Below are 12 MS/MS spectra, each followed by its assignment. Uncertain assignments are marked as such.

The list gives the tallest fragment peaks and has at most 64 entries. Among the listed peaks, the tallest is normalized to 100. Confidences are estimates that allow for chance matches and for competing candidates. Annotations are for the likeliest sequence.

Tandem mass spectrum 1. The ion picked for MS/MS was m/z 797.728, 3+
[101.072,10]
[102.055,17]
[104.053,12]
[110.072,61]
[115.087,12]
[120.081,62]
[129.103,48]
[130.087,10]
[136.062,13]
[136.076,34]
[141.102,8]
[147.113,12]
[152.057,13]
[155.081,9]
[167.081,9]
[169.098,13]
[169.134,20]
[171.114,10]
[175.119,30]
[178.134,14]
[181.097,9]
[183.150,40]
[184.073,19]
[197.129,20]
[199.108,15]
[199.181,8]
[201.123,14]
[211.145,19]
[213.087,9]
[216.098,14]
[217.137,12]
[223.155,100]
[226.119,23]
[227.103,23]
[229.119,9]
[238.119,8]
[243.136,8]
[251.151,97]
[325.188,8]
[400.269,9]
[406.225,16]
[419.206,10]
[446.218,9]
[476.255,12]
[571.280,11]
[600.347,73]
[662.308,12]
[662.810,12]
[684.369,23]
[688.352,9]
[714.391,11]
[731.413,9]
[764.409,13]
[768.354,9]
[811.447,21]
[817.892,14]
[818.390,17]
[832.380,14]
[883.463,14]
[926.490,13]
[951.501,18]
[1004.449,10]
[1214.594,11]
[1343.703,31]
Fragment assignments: Imm-E at 102.06, y1-H2O at 129.10, y1-NH3 at 130.09, y1 at 147.11, y3 at 400.27, y8^2+ at 406.23, y10-H3PO4^2+ at 476.26, b5 at 571.28, b6 at 684.37, y7 at 714.39, precursor-H3PO4^3+ at 764.41, y8 at 811.45, b8 at 926.49, y10-H3PO4 at 951.50
Ranked matches:
1. RADEVLLEETALGT[Phospho]PGAADRPK selected as M+2 | 90%

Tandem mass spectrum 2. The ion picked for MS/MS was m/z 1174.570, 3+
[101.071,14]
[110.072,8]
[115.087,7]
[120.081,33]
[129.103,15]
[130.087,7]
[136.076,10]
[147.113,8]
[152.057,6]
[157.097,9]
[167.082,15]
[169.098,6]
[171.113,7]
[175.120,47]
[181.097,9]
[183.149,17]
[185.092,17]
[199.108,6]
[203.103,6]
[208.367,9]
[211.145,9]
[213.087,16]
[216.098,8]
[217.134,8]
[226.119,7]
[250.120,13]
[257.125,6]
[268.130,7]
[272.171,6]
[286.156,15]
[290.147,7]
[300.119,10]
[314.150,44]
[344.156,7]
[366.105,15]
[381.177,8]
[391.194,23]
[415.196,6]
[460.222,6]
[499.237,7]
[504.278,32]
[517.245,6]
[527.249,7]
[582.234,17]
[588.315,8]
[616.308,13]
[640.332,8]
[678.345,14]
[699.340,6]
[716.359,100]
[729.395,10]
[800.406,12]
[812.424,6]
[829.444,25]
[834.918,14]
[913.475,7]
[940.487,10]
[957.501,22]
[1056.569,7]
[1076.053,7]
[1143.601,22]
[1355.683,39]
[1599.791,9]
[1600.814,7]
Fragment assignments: Imm-Q at 101.07, Imm-F at 120.08, internal GV-CO at 129.10, internal GV at 157.10, internal TP-CO at 171.11, y1 at 175.12, internal TP-H2O at 181.10, internal PL-CO at 183.15, b2-H2O at 185.09, internal TP at 199.11, b2 at 203.10, internal PL at 211.15, internal PD at 213.09, internal SQ at 216.10, internal QP at 226.12, internal QQ at 257.13, y2 at 290.15, internal PDS at 300.12, internal SQQ at 344.16, internal PTS[Phospho] at 366.11, y3 at 391.19, internal ASQQ at 415.20, internal PSFGA at 460.22, y4 at 504.28, internal PSFGAG at 517.25, internal PDSVQ at 527.25, internal PDSVQL at 640.33, y12^2+ at 678.35, y6 at 716.36, y14^2+ at 800.41, y7-NH3 at 812.42, y7 at 829.44, y15-H3PO4^2+ at 834.92, b10-H2O at 913.48, y8 at 957.50, y9 at 1056.57, y10 at 1143.60, y12 at 1355.68, y14 at 1599.79
Ranked matches:
1. TTPSFGAGVLASQQPLPTS[Phospho]PFPDSVQLPDITDR selected as M+2 | 55%
2. TT[Phospho]PSFGAGVLASQQPLPTSPFPDSVQLPDITDR selected as M+2 | 15%
3. TTPS[Phospho]FGAGVLASQQPLPTSPFPDSVQLPDITDR selected as M+2 | 5%
4. another sequence or form | 25%
Same sequence; the site is what is uncertain.

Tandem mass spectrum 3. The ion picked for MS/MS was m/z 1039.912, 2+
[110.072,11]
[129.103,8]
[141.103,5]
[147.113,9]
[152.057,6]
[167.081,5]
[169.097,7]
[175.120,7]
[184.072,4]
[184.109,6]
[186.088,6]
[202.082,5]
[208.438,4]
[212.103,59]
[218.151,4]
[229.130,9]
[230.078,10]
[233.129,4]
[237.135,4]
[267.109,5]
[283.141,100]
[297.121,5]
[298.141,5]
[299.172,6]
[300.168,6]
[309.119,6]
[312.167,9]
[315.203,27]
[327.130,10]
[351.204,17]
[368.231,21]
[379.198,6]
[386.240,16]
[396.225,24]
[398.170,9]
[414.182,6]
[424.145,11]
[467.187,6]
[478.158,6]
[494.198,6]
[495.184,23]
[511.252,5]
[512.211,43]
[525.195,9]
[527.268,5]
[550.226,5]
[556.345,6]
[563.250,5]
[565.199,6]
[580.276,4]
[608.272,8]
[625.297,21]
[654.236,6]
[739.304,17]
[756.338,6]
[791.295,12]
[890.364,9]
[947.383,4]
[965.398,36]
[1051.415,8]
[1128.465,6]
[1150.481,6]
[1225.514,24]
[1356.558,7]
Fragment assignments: Imm-H at 110.07, a2 at 202.08, b2 at 230.08, internal PNA at 283.14, internal NAI at 299.17, b3-H2O at 309.12, y3 at 312.17, b3 at 327.13, internal PNAI at 396.23, internal DPNA at 398.17, b4-NH3 at 424.15, b5-H2O at 494.20, b5-NH3 at 495.18, b5 at 512.21, internal PNAIM at 527.27, b6-NH3 at 608.27, b6 at 625.30, b7-NH3 at 739.30, b7 at 756.34, y9-H3PO4 at 965.40, y10-H3PO4 at 1128.47, b11-NH3 at 1225.51, y12-H3PO4 at 1356.56
Ranked matches:
1. NDPNAIMPYPES[Phospho]NDEHVG | 90%

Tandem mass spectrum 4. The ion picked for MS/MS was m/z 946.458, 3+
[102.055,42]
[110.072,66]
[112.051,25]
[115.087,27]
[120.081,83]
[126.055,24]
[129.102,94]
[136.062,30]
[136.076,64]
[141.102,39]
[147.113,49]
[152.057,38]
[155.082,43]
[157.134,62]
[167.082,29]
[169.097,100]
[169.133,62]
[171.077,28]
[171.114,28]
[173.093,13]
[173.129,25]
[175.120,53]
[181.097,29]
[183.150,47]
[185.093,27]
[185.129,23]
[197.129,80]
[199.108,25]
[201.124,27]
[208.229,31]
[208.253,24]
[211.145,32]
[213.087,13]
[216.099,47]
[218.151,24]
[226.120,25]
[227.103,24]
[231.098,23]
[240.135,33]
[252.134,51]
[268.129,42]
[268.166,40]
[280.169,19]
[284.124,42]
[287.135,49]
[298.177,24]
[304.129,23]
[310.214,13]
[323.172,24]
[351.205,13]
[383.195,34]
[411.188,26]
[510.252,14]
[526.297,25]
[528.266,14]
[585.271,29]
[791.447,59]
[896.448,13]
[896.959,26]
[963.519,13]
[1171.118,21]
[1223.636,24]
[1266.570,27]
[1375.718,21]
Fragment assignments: Imm-E at 102.06, Imm-F at 120.08, y1-H2O at 129.10, Imm-Y at 136.08, y1 at 147.11, a2 at 157.13, b2 at 185.13, y6 at 791.45, y16-H3PO4^2+ at 896.45, y8 at 963.52
Ranked matches:
1. AISGAPGPLSPSFLS[Phospho]PEGETAPDIYRK | 35%
2. another sequence or form | 65%

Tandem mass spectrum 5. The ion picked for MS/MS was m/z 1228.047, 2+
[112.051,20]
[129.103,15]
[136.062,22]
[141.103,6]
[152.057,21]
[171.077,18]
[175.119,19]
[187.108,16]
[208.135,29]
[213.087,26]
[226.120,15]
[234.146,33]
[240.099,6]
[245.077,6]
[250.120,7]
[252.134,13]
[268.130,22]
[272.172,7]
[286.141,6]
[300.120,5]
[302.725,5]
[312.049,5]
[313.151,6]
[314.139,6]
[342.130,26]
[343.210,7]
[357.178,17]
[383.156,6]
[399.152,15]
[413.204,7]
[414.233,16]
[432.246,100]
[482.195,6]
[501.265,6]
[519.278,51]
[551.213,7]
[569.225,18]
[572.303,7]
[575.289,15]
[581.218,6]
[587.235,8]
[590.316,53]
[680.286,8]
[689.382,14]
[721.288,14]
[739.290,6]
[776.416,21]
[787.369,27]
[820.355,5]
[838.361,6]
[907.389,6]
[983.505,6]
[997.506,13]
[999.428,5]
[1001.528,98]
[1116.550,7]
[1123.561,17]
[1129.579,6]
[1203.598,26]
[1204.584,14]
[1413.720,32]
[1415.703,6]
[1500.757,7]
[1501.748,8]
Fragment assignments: y1-H2O at 129.10, b2 at 187.11, internal PD at 213.09, internal PQ at 226.12, y2 at 234.15, internal DE at 245.08, internal TSP-H2O at 268.13, internal TSP at 286.14, internal SDP at 300.12, internal PQS at 313.15, internal PDE at 342.13, b4-H3PO4 at 357.18, internal PDEG at 399.15, internal PISD at 413.20, y4-H2O at 414.23, y4 at 432.25, y5-H2O at 501.27, y5 at 519.28, y6-H2O at 572.30, internal PDEGTS at 587.24, y6 at 590.32, y7 at 689.38, y8 at 776.42, y10 at 1001.53, y11 at 1116.55, y12 at 1203.60, y14 at 1413.72, y15 at 1500.76, y15 isotope at 1501.75
Ranked matches:
1. VSTS[Phospho]PDEGTSPISDPQSVASPTSK selected as M+1 | 65%
2. VST[Phospho]SPDEGTSPISDPQSVASPTSK selected as M+1 | 15%
3. VSTSPDEGT[Phospho]SPISDPQSVASPTSK selected as M+1 | 10%
Same sequence; the site is what is uncertain.

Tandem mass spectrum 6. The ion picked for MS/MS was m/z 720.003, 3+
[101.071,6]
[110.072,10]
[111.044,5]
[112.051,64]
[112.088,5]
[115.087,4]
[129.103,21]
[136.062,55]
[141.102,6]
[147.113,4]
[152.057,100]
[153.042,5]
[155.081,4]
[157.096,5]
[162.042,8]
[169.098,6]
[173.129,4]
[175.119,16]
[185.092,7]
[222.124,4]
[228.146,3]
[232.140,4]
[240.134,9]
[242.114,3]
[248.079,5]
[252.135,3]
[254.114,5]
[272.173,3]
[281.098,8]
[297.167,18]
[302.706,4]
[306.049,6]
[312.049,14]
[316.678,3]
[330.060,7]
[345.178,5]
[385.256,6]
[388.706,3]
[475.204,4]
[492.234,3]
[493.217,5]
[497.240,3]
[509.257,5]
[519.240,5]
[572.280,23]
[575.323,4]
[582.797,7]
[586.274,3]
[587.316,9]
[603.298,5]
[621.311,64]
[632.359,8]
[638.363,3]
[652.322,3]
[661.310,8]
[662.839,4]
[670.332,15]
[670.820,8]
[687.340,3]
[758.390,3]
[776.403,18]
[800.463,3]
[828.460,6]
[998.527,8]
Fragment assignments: Imm-R-NH3 at 112.09, y1 at 175.12, b2-H2O at 240.13, y7^2+ at 316.68, y9^2+ at 388.71, y6 at 575.32, y7 at 632.36, y16-H3PO4^2+ at 652.32, b16-H3PO4^2+ at 670.82, y9-H2O at 758.39, y9 at 776.40
Ranked matches:
1. EKGPGSTVSGSGS[Phospho]GLGSGGGGTKR selected as M+1 | 30%
2. EKGPGSTVS[Phospho]GSGSGLGSGGGGTKR selected as M+1 | 25%
3. EKGPGSTVSGS[Phospho]GSGLGSGGGGTKR selected as M+1 | 20%
4. another sequence or form | 25%
Same sequence; the site is what is uncertain.

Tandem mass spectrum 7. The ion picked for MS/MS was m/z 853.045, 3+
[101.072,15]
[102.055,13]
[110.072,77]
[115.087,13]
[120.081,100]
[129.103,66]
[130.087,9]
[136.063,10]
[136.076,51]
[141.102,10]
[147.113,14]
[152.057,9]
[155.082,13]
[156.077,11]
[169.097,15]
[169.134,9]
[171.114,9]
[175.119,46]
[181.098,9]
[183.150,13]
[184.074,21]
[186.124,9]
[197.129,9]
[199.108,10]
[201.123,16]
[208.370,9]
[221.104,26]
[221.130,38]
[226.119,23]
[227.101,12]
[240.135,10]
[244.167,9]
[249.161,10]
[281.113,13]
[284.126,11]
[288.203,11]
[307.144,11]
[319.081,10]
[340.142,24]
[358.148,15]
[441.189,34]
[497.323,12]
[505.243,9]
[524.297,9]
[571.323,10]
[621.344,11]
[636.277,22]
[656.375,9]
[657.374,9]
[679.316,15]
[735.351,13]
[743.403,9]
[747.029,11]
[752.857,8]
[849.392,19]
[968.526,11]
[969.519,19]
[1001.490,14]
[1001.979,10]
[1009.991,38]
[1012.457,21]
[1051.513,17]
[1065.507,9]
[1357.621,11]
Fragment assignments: Imm-Q at 101.07, Imm-E at 102.06, Imm-H at 110.07, Imm-Y at 136.08, y1 at 175.12, b3-H2O at 340.14, b3 at 358.15, b4-H3PO4 at 441.19, y4 at 505.24, y5 at 636.28, y6 at 735.35, y7 at 849.39, y18-NH3^2+ at 1001.49, y18^2+ at 1009.99, y8 at 1012.46, y19-H3PO4^2+ at 1051.51
Ranked matches:
1. GYHT[Phospho]PPRGQPSSSLYNVMSNER | 90%

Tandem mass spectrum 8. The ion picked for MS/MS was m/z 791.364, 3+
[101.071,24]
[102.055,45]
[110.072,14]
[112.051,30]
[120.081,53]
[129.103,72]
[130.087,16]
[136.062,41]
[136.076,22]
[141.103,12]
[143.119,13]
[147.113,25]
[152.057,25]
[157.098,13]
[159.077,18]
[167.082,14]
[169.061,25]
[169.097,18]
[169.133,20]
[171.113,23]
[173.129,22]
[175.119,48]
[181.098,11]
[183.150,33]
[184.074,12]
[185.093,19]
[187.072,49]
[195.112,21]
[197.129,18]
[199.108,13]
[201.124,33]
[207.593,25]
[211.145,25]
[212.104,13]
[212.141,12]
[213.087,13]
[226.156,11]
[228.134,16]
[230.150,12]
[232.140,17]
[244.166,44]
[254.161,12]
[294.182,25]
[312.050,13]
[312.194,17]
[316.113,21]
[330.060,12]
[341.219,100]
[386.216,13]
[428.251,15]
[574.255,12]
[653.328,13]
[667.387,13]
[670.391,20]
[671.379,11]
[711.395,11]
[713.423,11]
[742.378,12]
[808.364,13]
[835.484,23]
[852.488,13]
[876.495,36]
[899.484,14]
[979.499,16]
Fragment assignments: Imm-Q at 101.07, Imm-E at 102.06, y1-H2O at 129.10, y1-NH3 at 130.09, y1 at 147.11, y3^2+ at 171.11, y2-H2O at 226.16, y2 at 244.17, y3 at 341.22, y4 at 428.25, b11-H3PO4^2+ at 574.26, y9 at 899.48
Ranked matches:
1. S[Phospho]GEPLTKVDS[Phospho]AVQGLEATSPPK selected as M+1 | 35%
2. SGEPLT[Phospho]KVDS[Phospho]AVQGLEATSPPK selected as M+1 | 25%
3. S[Phospho]GEPLT[Phospho]KVDSAVQGLEATSPPK selected as M+1 | 15%
4. another sequence or form | 25%
Same sequence; the site is what is uncertain.

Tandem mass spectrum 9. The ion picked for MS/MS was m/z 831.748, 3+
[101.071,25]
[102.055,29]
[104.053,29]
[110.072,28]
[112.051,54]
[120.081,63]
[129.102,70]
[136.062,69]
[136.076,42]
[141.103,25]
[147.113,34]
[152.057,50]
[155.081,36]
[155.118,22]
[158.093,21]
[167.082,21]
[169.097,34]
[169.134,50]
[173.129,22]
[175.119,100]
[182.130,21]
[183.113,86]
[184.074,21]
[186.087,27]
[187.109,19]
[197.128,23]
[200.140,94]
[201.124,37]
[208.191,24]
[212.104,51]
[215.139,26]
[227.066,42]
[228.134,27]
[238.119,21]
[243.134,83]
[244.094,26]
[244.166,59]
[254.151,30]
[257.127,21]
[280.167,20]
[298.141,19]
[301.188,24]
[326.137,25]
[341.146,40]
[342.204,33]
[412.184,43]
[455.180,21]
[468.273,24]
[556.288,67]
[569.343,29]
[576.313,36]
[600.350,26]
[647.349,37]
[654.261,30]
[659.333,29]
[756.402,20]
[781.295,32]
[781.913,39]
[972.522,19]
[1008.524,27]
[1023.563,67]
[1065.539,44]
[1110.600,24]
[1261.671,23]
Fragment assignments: a1 at 101.07, Imm-E at 102.06, Imm-H at 110.07, y1-NH3 at 158.09, y1 at 175.12, a2 at 200.14, b2 at 228.13, y4 at 468.27, y9 at 1008.52, y10 at 1065.54, y12 at 1261.67
Ranked matches:
1. QVPNEAIGAAVT[Phospho]PVGPSNEIGHVR selected as M+1 | 70%
2. another sequence or form | 30%

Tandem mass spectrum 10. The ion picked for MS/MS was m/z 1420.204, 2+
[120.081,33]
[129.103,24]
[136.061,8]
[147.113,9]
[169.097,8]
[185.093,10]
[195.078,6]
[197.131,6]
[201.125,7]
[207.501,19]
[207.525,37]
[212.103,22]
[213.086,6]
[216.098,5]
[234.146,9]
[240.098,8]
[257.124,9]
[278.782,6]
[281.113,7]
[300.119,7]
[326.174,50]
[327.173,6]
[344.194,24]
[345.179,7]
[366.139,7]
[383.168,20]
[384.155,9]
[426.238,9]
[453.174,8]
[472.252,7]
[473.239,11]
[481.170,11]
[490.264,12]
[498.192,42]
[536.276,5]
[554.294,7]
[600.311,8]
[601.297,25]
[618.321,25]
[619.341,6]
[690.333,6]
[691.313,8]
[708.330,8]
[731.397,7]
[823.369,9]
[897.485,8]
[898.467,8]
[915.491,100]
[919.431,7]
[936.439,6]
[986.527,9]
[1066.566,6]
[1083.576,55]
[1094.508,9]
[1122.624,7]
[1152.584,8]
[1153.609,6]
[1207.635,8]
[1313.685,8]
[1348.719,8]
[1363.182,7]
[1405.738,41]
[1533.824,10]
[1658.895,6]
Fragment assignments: y1-H2O at 129.10, y1 at 147.11, internal PA at 169.10, a2 at 185.09, b2-H2O at 195.08, internal LS at 201.13, internal PN at 212.10, b2 at 213.09, internal QS at 216.10, y2 at 234.15, internal QQ at 257.12, internal PLD at 326.17, y3-H2O at 344.19, y3-NH3 at 345.18, b4-H2O at 366.14, internal PNGN at 383.17, b4 at 384.16, internal PSIQ at 426.24, y4-H2O at 472.25, y4-NH3 at 473.24, b5-NH3 at 481.17, y4 at 490.26, b5 at 498.19, internal PSIQQ at 554.29, y5-H2O at 600.31, y5-NH3 at 601.30, y5 at 618.32, b7-H2O at 690.33, b7-NH3 at 691.31, b7 at 708.33, y6 at 731.40, b8 at 823.37, y8-H2O at 897.49, y8-NH3 at 898.47, y8 at 915.49, b9-NH3 at 919.43, b9 at 936.44, y9 at 986.53, y10-NH3 at 1066.57, y10 at 1083.58, b11 at 1094.51, y11-H3PO4 at 1152.58, y24-H3PO4^2+ at 1207.64, y25^2+ at 1313.69, y13-H3PO4 at 1348.72, y14-H3PO4 at 1405.74, y15-H3PO4 at 1533.82
Ranked matches:
1. DPNGNPLDLSAIKGPVS[Phospho]PAPSIQQQSK selected as M+1 | 99%

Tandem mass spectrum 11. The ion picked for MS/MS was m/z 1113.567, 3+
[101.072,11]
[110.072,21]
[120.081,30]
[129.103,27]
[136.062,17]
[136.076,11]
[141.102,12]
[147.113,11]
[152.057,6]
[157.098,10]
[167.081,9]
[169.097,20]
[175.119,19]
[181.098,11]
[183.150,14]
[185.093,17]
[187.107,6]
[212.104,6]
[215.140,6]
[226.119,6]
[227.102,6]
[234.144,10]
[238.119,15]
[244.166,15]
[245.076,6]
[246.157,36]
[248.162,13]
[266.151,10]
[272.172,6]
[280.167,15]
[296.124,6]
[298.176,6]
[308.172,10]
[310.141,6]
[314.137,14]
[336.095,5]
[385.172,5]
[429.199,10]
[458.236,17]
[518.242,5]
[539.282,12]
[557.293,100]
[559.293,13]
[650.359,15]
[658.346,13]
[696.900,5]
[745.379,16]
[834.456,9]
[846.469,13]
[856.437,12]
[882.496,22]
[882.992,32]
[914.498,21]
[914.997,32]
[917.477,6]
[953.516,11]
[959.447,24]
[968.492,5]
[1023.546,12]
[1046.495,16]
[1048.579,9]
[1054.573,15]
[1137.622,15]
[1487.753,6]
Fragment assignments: Imm-Q at 101.07, Imm-H at 110.07, y1-H2O at 129.10, y1 at 147.11, y2 at 248.16, internal PAP at 266.15, internal PLS-H2O at 280.17, internal PDT-H2O at 296.12, internal PLS at 298.18, b3 at 308.17, internal PPD at 310.14, internal PDT at 314.14, internal PAS[Phospho] at 336.10, y5-H2O at 539.28, y5 at 557.29, b6 at 650.36, y6 at 658.35, y7 at 745.38, b8-H2O at 834.46, b18-NH3^2+ at 917.48, b9 at 953.52, y19-H2O^2+ at 959.45, b10-H2O at 1048.58, y10 at 1054.57, b11 at 1137.62, y15 at 1487.75
Ranked matches:
1. GHLTQITTTIAPAPAS[Phospho]PLSTASSPLVSTPPDTK selected as M+1 | 65%
2. GHLTQITTTIAPAPASPLSTASS[Phospho]PLVSTPPDTK selected as M+1 | 15%
3. another sequence or form | 20%
Same sequence; the site is what is uncertain.

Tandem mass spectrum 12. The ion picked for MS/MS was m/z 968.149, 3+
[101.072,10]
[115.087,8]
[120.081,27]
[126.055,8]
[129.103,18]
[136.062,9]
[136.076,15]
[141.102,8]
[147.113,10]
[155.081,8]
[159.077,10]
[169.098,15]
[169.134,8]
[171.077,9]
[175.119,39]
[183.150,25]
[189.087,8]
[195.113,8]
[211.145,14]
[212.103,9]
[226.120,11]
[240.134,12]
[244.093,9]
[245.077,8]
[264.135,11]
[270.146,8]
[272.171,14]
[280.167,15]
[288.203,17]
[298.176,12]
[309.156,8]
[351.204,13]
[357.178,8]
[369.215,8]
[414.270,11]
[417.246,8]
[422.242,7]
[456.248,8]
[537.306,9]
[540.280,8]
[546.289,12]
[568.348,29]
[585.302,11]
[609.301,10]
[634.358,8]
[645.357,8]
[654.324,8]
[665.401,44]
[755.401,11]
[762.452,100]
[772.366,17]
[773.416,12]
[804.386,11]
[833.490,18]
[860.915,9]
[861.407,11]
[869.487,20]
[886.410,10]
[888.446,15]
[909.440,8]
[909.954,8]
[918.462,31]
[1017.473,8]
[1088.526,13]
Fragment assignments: y1-H2O at 129.10, Imm-Y at 136.08, y1 at 147.11, internal GPG at 212.10, internal PAA at 240.13, internal PIS-H2O at 280.17, internal PIS at 298.18, internal PGPG at 309.16, internal APIS at 369.22, y4 at 414.27, y9^2+ at 417.25, internal PGPGI at 422.24, internal PISAS at 456.25, internal PAAPIS at 537.31, y6 at 568.35, internal PPLYN at 585.30, y7 at 665.40, y8 at 762.45, y9 at 833.49
Ranked matches:
1. YSSPPLYNPAAPISASTS[Phospho]ALAPPPGPGIK selected as M+1 | 15%
2. YSSPPLYNPAAPISAS[Phospho]TSALAPPPGPGIK selected as M+1 | 10%
3. YSSPPLYNPAAPISAST[Phospho]SALAPPPGPGIK selected as M+1 | 10%
4. YSS[Phospho]PPLYNPAAPISASTSALAPPPGPGIK selected as M+1 | 10%
5. another sequence or form | 55%
Same sequence; the site is what is uncertain.

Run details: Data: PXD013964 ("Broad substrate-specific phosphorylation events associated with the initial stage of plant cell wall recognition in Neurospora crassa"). Species: Neurospora crassa. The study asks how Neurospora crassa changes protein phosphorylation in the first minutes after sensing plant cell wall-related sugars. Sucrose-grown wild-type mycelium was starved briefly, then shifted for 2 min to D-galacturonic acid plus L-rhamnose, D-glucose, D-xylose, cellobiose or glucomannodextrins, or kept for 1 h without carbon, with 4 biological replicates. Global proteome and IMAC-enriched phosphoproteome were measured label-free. Mycelia lysed, reduced, alkylated, trypsin digested, C18 desalted; 200 µg peptides enriched for phosphopeptides by Fe3+-NTA IMAC; label-free LC-MS/MS on Q Exactive (HF) for global and phospho-proteome. Cleaved with trypsin.